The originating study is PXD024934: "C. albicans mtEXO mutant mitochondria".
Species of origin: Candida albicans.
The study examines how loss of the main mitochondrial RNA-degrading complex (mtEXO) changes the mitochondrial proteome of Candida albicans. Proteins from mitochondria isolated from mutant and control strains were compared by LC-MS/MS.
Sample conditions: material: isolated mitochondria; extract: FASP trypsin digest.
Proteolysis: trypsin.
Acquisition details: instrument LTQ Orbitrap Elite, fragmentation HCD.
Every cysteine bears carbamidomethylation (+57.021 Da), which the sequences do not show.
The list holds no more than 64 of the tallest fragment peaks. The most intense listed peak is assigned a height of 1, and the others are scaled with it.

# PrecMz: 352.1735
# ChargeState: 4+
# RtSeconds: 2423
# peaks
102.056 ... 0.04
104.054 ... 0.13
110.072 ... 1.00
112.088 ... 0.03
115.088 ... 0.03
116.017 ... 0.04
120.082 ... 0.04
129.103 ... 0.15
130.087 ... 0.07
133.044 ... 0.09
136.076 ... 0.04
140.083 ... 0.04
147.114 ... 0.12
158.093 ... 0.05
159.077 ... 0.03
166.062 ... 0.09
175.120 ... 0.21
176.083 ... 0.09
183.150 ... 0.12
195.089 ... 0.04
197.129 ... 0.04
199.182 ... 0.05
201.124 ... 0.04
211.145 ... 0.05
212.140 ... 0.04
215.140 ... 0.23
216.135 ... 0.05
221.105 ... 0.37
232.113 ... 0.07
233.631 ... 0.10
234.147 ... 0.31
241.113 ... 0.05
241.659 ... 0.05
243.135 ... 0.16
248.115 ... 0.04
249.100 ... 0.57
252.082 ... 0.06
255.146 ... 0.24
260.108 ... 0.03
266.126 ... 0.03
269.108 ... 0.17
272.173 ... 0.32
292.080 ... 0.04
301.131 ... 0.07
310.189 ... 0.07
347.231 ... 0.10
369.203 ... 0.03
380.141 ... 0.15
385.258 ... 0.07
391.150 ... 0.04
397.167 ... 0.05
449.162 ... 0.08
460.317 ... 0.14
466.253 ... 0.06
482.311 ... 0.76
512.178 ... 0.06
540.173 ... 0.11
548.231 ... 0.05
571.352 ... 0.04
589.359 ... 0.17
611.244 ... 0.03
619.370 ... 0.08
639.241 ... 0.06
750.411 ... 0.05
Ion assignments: {"imm(M)": 104.054, "imm(H)": 110.072, "imm(R-NH3)": 112.088, "imm(C(cam))": 133.044, "y1-NH3": 158.093, "y1": 175.120, "internal PL-CO": 183.150, "internal PL": 211.145, "internal CV-CO": 232.113, "internal HM-CO": 241.113, "y4++": 241.659, "b2-H2O": 248.115, "b2-NH3": 249.100, "y2-NH3": 255.146, "internal CV": 260.108, "b2": 266.126, "internal HM": 269.108, "y2": 272.173, "internal MC": 292.080, "y5++": 310.189, "b3-NH3": 380.141, "y3": 385.258, "internal MCV": 391.150, "b3": 397.167, "y4": 482.311, "b4-NH3": 540.173, "y5": 619.370, "b5-NH3": 639.241, "y6": 750.411}
Matches:
1. QHMCVMHPLPR | secure, 99%
Precursor error: +5.1 ppm
Cleavages seen: 8 of 10
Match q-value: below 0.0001